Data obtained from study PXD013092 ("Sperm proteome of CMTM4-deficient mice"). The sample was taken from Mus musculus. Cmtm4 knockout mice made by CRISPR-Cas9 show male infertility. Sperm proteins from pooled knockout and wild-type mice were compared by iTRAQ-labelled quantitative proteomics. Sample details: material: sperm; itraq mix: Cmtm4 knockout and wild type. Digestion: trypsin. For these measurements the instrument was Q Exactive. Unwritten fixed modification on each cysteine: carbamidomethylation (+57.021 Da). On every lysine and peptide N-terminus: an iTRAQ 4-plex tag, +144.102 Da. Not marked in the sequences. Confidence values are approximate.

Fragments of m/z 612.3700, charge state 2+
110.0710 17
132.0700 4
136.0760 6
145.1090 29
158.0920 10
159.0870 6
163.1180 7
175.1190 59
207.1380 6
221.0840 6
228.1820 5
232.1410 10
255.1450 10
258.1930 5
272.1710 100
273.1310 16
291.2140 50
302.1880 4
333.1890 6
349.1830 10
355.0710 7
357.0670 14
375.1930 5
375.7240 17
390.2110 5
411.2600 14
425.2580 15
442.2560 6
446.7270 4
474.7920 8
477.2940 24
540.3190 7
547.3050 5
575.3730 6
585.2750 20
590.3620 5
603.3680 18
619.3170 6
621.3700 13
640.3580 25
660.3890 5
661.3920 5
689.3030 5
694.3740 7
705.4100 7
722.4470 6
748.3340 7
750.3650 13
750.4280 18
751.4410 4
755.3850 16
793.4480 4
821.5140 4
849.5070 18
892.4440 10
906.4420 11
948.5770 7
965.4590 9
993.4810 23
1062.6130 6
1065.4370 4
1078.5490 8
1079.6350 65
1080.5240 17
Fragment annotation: y1 +R = 175.1190, y5 = 621.3700, b3 +GKE = 603.3680, b4 2+ +F = 375.7240, b5 +V = 849.5070, b5 2+ = 425.2580, b6 +V = 948.5770, b6 2+ = 474.7920, y1-NH3 = 158.0920, y5-H2O 2+ = 302.1880, a3 = 575.3730, a5 = 821.5140, intact tag = 145.1090
Matches:
  GKEFVVTR [near certain, 99%]
Molecular formula: C50[13C]6H94N14[15N]2O14
Calculated monoisotopic mass: 1222.7277 Da
Error: -1.9 ppm
Explained intensity: 24%
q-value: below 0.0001
Protein match: Tektin bundle-interacting protein 1 (Tektip1, A6H6Q4)
Neutral mass: 1222.725 Da
Residues the ladder does not order: G1-E3